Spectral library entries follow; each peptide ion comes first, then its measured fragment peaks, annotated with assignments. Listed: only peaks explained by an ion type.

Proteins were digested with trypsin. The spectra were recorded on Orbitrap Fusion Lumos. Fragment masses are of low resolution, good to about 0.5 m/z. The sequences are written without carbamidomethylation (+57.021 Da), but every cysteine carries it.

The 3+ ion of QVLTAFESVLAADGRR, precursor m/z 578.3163
194.74; 23 y3 2+
200.18; 64 a2
210.17; 32 b2-H2O
228.23; 33 b2
388.32; 47 y3
472.94; 70 y9 2+
537.53; 88 y10 2+
572.72; 799 precursor-H2O 3+
611.09; 397 y11 2+
628.39; 29 y6-NH3
646.58; 493 y12 2+
697.14; 698 y13 2+
741.44; 31 y7-NH3
744.60; 58 y14-H2O 2+
753.67; 999 y14 2+
803.22; 90 y15 2+
858.56; 30 b8-H2O
927.53; 21 y9-NH3
Match confidence: 0.99